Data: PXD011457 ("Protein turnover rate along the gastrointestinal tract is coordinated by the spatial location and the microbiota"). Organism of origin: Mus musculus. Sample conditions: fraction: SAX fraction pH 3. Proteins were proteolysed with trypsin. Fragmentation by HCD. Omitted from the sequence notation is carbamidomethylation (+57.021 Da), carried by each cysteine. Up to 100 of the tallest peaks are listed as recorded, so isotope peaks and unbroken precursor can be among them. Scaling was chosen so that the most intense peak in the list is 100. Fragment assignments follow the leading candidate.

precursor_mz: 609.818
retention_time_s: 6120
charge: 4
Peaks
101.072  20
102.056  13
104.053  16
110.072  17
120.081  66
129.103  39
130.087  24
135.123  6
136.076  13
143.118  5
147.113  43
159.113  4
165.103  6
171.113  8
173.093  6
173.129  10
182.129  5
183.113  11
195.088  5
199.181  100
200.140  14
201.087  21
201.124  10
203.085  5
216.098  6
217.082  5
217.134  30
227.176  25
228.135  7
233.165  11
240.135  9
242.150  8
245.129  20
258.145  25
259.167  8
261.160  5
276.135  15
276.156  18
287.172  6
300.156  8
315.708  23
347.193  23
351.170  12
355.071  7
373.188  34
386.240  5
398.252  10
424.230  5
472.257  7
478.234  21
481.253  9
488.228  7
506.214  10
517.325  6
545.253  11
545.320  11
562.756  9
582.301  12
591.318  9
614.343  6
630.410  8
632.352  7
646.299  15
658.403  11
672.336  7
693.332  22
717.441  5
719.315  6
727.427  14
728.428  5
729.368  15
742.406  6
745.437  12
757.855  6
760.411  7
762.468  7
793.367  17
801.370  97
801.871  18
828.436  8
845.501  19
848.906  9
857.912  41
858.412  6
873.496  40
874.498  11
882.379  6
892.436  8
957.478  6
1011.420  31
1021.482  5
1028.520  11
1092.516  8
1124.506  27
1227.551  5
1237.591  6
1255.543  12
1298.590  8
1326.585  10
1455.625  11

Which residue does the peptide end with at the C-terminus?
K, that is, lysine.

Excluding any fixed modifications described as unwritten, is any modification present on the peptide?
The answer is yes: oxidation on M19.

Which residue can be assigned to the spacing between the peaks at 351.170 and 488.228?
Subtraction gives 137.058, which matches the residue mass of histidine (H) (137.059).

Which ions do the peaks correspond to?
147.11 is y1 +K, 351.17 is y3 +M[+15.9949]G, 488.23 is y4 +H, 545.25 is y5 +G, 646.30 is y6 +T, 793.37 is y7 +F, 892.44 is y8 +V, 1021.48 is y9 +E, 1092.52 is y10 +A, 242.15 is b2 +IQ, 398.25 is b3 +R, 545.32 is b4 +F, 658.40 is b5 +L, 745.44 is b6 +S, 873.50 is b7 +Q, 129.10 is y1-H2O, 130.09 is y1-NH3, 287.17 is y3-CH4SO, 424.23 is y4-CH4SO, 481.25 is y5-CH4SO, 582.30 is y6-CH4SO, 729.37 is y7-CH4SO, 828.44 is y8-CH4SO, 957.48 is y9-CH4SO, 1028.52 is y10-CH4SO, 727.43 is b6-H2O, 517.33 is a4, 630.41 is a5, 717.44 is a6, 845.50 is a7, 300.16 is internal-VAE, 373.19 is internal-QPF, 472.26 is internal-PFQV, 672.34 is internal-PFQVAE, 101.07 is imm(Q), 102.06 is imm(E), 104.05 is imm(M), 110.07 is imm(H), 120.08 is imm(F), 728.43 is b6-H2O isotope, 874.50 is b7 isotope

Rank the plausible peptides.
IQRFLSQPFQVAEVFTGHM[+15.9949]GK - secure
Probable co-eluting peptide: ILSEMRSQYEIMAEK/3 at m/z 609.97, with 227.18 is b2, 276.16 is y2, 347.19 is y3, 478.23 is y4, 591.32 is y5, 1237.59 is b10